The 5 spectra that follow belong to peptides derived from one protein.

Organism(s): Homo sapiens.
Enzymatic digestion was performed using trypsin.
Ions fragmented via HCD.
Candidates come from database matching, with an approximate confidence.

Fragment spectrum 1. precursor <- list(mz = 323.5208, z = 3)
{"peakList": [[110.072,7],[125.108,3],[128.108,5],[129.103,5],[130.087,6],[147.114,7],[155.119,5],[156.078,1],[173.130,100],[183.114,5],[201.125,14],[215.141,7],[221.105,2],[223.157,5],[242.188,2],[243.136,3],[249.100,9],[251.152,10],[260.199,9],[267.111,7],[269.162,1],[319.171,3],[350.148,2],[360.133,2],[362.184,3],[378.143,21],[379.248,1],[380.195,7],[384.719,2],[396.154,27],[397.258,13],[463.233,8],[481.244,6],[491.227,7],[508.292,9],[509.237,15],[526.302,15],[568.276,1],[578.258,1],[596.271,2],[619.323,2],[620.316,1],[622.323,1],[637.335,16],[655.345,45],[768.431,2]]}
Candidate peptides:
1. LSLEEHIK [0.99]
Peak labels:
| m/z | ion |
|---|---|
| 147.114 | y1 |
| 260.199 | y2 |
| 397.258 | y3 |
| 526.302 | y4 |
| 655.345 | y5 |
| 768.431 | y6 |
| 384.719 | y6++ |
| 201.125 | b2 |
| 129.103 | y1-H2O |
| 130.087 | y1-NH3 |
| 242.188 | y2-H2O |
| 379.248 | y3-H2O |
| 508.292 | y4-H2O |
| 637.335 | y5-H2O |
| 319.171 | y5-H2O++ |
| 183.114 | b2-H2O |
| 173.130 | a2 |
| 215.141 | internal LE-CO |
| 223.157 | internal HI-CO |
| 243.136 | internal LE |
| 249.100 | internal EH-H2O |
| 251.152 | internal HI |
| 267.111 | internal EH |
| 362.184 | internal EHI-H2O |
| 378.143 | internal EEH-H2O |
| 380.195 | internal EHI |
| 396.154 | internal EEH |
| 509.237 | internal LEEH |
| 110.072 | imm(H) |

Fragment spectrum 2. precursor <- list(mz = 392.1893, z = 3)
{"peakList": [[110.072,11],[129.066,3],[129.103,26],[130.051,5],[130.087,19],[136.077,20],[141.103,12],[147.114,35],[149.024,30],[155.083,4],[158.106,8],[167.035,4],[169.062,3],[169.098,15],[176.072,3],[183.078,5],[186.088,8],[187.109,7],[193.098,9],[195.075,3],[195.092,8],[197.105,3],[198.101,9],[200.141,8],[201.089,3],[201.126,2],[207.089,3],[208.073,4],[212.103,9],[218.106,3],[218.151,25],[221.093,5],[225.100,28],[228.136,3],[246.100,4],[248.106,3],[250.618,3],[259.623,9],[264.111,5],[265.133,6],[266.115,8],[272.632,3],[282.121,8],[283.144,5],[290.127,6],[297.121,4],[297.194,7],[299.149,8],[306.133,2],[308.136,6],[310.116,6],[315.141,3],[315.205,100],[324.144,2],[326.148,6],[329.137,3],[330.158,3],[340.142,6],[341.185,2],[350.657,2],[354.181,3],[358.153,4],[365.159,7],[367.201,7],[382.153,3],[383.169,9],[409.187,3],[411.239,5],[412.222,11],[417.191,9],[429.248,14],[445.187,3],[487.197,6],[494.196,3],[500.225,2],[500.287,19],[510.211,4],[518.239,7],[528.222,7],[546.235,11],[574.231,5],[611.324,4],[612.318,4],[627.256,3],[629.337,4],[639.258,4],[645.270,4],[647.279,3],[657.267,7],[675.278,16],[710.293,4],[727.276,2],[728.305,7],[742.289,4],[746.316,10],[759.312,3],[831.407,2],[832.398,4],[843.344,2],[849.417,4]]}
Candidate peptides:
1. TSHGYEANPAK [0.99]
Peak labels:
| m/z | ion |
|---|---|
| 147.114 | y1 |
| 218.151 | y2 |
| 315.205 | y3 |
| 158.106 | y3++ |
| 429.248 | y4 |
| 500.287 | y5 |
| 849.417 | y8 |
| 326.148 | b3 |
| 383.169 | b4 |
| 546.235 | b5 |
| 675.278 | b6 |
| 746.316 | b7 |
| 129.103 | y1-H2O |
| 130.087 | y1-NH3 |
| 200.141 | y2-H2O |
| 201.126 | y2-NH3 |
| 297.194 | y3-H2O |
| 411.239 | y4-H2O |
| 412.222 | y4-NH3 |
| 611.324 | y6-H2O |
| 831.407 | y8-H2O |
| 308.136 | b3-H2O |
| 365.159 | b4-H2O |
| 528.222 | b5-H2O |
| 657.267 | b6-H2O |
| 329.137 | b6-H2O++ |
| 728.305 | b7-H2O |
| 518.239 | a5 |
| 647.279 | a6 |
| 141.103 | internal PA-CO |
| 169.098 | internal PA |
| 183.078 | internal EA-H2O |
| 186.088 | internal AN |
| 193.098 | internal GY-CO |
| 197.105 | internal SH-CO |
| 201.089 | internal EA |
| 207.089 | internal SH-H2O |
| 212.103 | internal NP |
| 221.093 | internal GY |
| 225.100 | internal SH |
| 264.111 | internal SHG-H2O |
| 282.121 | internal SHG |
| 283.144 | internal ANP |
| 354.181 | internal ANPA |
| 358.153 | internal HGY |
| 445.187 | internal SHGY |
| 487.197 | internal HGYE |
| 110.072 | imm(H) |
| 136.077 | imm(Y) |

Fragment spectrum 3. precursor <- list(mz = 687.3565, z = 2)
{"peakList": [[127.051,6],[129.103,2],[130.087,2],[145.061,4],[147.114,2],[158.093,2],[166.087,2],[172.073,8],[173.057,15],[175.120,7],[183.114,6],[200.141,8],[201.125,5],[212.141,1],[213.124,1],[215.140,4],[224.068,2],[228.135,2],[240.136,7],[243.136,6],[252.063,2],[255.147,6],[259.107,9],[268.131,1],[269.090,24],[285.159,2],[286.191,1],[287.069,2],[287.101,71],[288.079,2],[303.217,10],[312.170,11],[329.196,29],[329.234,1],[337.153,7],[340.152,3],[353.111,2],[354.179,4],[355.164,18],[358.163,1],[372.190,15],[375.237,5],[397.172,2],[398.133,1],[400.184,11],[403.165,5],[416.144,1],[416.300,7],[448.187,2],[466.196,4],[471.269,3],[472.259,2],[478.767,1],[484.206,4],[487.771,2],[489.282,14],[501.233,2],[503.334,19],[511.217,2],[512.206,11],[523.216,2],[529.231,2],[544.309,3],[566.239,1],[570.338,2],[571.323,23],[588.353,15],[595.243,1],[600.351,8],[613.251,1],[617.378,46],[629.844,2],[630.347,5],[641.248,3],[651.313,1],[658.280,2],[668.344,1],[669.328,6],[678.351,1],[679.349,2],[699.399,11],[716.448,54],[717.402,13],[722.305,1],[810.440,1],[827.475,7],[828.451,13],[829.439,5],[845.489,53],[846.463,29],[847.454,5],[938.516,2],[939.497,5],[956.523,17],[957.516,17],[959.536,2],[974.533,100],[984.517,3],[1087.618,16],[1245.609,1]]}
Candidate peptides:
1. DGNIEEVNSLRK [0.99]
Peak labels:
| m/z | ion |
|---|---|
| 147.114 | y1 |
| 303.217 | y2 |
| 416.300 | y3 |
| 503.334 | y4 |
| 617.378 | y5 |
| 716.448 | y6 |
| 845.489 | y7 |
| 974.533 | y8 |
| 487.771 | y8++ |
| 1087.618 | y9 |
| 544.309 | y9++ |
| 629.844 | y11++ |
| 173.057 | b2 |
| 287.101 | b3 |
| 400.184 | b4 |
| 529.231 | b5 |
| 658.280 | b6 |
| 129.103 | y1-H2O |
| 130.087 | y1-NH3 |
| 286.191 | y2-NH3 |
| 600.351 | y5-NH3 |
| 827.475 | y7-H2O |
| 956.523 | y8-H2O |
| 957.516 | y8-NH3 |
| 478.767 | y8-H2O++ |
| 269.090 | b3-H2O |
| 511.217 | b5-H2O |
| 512.206 | b5-NH3 |
| 641.248 | b6-NH3 |
| 145.061 | a2 |
| 259.107 | a3 |
| 372.190 | a4 |
| 501.233 | a5 |
| 678.351 | prec-H2O++ |
| 172.073 | internal GN |
| 183.114 | internal SL-H2O |
| 200.141 | internal NI-CO |
| 201.125 | internal SL |
| 215.140 | internal IE-CO |
| 228.135 | internal NI |
| 243.136 | internal IE |
| 285.159 | internal GNI |
| 340.152 | internal EEV-H2O |
| 358.163 | internal EEV |
| 471.269 | internal NSLR |

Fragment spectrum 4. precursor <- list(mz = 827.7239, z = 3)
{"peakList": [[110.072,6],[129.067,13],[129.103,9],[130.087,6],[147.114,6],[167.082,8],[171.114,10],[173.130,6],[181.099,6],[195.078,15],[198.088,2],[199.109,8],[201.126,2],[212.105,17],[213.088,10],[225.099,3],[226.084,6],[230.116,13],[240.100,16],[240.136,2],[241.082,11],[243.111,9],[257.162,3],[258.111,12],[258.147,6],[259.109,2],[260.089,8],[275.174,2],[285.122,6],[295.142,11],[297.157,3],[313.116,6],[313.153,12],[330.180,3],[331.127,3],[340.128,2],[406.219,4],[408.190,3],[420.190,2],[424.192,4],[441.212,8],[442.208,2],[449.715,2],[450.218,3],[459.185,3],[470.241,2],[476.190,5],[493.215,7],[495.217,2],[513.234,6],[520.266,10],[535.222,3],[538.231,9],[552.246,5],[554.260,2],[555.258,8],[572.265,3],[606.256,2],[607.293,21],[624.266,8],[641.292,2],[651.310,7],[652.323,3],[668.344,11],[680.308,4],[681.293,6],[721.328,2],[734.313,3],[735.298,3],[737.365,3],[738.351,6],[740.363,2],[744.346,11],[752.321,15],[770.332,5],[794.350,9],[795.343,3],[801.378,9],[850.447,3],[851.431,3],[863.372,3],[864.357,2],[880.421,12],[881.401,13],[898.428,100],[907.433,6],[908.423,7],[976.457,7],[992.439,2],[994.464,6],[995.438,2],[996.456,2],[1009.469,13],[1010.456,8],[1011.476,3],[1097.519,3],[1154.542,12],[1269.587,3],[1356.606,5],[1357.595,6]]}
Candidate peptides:
1. QEPTNQNLSISN(+0.98)GAQPGHSNMQK [0.99]
Peak labels:
| m/z | ion |
|---|---|
| 147.114 | y1 |
| 275.174 | y2 |
| 406.219 | y3 |
| 520.266 | y4 |
| 607.293 | y5 |
| 744.346 | y6 |
| 801.378 | y7 |
| 898.428 | y8 |
| 449.715 | y8++ |
| 1097.519 | y10 |
| 1154.542 | y11 |
| 1269.587 | y12 |
| 1356.606 | y13 |
| 258.111 | b2 |
| 129.103 | y1-H2O |
| 130.087 | y1-NH3 |
| 257.162 | y2-H2O |
| 258.147 | y2-NH3 |
| 295.142 | y5-H2O++ |
| 880.421 | y8-H2O |
| 881.401 | y8-NH3 |
| 441.212 | y8-NH3++ |
| 1009.469 | y9-NH3 |
| 240.100 | b2-H2O |
| 241.082 | b2-NH3 |
| 552.246 | b5-H2O |
| 680.308 | b6-H2O |
| 681.293 | b6-NH3 |
| 794.350 | b7-H2O |
| 795.343 | b7-NH3 |
| 907.433 | b8-H2O |
| 908.423 | b8-NH3 |
| 994.464 | b9-H2O |
| 995.438 | b9-NH3 |
| 230.116 | a2 |
| 129.067 | internal GA |
| 171.114 | internal PT-CO |
| 173.130 | internal LS-CO |
| 181.099 | internal PT-H2O |
| 199.109 | internal PT |
| 201.126 | internal LS |
| 225.099 | internal HS |
| 243.111 | internal NQ |
| 260.089 | internal SN(+0.98)G |
| 297.157 | internal AQP |
| 313.153 | internal PTN |
| 331.127 | internal SN(+0.98)GA |
| 470.241 | internal NQNL |
| 555.258 | internal PTNQN |
| 624.266 | internal PGHSNM |
| 668.344 | internal PTNQNL |
| 110.072 | imm(H) |

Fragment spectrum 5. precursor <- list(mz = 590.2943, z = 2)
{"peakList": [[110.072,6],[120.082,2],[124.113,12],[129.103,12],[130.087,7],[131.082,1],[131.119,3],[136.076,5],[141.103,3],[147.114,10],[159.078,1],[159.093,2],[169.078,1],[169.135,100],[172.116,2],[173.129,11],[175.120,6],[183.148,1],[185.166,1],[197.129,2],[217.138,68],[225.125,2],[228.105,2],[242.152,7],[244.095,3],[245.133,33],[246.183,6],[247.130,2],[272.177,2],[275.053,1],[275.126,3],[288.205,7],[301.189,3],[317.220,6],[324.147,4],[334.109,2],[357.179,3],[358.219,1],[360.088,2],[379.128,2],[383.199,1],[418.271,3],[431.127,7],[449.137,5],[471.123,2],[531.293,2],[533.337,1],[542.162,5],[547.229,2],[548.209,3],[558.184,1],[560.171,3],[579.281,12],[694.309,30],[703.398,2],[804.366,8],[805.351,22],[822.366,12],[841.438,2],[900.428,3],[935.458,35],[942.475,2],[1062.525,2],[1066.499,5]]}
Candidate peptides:
1. LMLQ(+0.98)DC(+57.02)TAVK [0.99]
Peak labels:
| m/z | ion |
|---|---|
| 147.114 | y1 |
| 246.183 | y2 |
| 317.220 | y3 |
| 418.271 | y4 |
| 822.366 | y7 |
| 935.458 | y8 |
| 1066.499 | y9 |
| 245.133 | b2 |
| 358.219 | b3 |
| 129.103 | y1-H2O |
| 130.087 | y1-NH3 |
| 804.366 | y7-H2O |
| 805.351 | y7-NH3 |
| 217.138 | a2 |

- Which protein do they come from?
  Serine-rich coiled-coil domain-containing protein 1 (CCSER1, Q9C0I3).

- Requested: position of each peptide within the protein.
  QEPTNQNLSISNGAQPGHSNMQK (80-102), LSLEEHIK (103-110), TSHGYEANPAK (431-441), DGNIEEVNSLRK (479-490), LMLQDCTAVK (623-632).

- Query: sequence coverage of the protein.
  64 of 900 residues; coverage 7%.